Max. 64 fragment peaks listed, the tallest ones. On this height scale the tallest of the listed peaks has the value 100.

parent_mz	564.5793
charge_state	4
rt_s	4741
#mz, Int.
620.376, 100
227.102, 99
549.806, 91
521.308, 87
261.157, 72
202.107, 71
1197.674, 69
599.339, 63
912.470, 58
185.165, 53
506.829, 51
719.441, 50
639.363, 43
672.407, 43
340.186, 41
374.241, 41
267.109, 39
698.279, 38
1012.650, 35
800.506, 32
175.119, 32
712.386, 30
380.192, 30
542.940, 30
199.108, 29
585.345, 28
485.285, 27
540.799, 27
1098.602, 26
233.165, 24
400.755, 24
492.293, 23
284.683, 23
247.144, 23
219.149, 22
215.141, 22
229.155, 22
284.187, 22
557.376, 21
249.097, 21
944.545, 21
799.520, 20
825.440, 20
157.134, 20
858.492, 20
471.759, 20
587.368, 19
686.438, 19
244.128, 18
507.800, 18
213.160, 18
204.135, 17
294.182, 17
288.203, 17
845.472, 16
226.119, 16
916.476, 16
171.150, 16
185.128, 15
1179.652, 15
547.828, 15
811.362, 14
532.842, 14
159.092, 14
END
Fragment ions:
m/z 620.376: y5
m/z 227.102: int(PE)
m/z 549.806: b10++
m/z 521.308: y4
m/z 261.157: y2
m/z 1197.674: b11
m/z 599.339: b11++
m/z 185.165: int(LV-CO)
m/z 719.441: y6
m/z 340.186: int(PEL)
m/z 374.241: y3
m/z 267.109: b2
m/z 712.386: b13++
m/z 380.192: b3
m/z 199.108: int(PE-CO)
m/z 540.799: b10-H2O++
m/z 1098.602: b10
m/z 247.144: b4++
m/z 249.097: b2-H2O
m/z 944.545: y8-NH3
m/z 157.134: int(LA-CO)
m/z 471.759: b8++
m/z 244.128: y2-NH3
m/z 213.160: int(LV)
m/z 185.128: int(LA)
m/z 1179.652: b11-H2O
Candidate: EHILLAHQVGVPELVVFLNK (prob. 99%)
PTMs: none
Chemical formula: C106H171N27O27
Calculated mass: 2254.2838 Da
Precursor error: +1.9 ppm
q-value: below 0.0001
Protein: Elongation factor Tu, chloroplastic (Tuf1, D8LDT2)
Position in protein: 165-184
Neutral mass: 2254.288 Da
Residues the ladder does not order: E1-H2, L5-Q8, V9-G10, P12-E13, N19-K20

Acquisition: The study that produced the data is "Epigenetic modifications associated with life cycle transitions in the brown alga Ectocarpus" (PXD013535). The sample derives from Ectocarpus siliculosus. The protease here was trypsin. MS2 spectra: HCD, acquired on Q Exactive HF-X.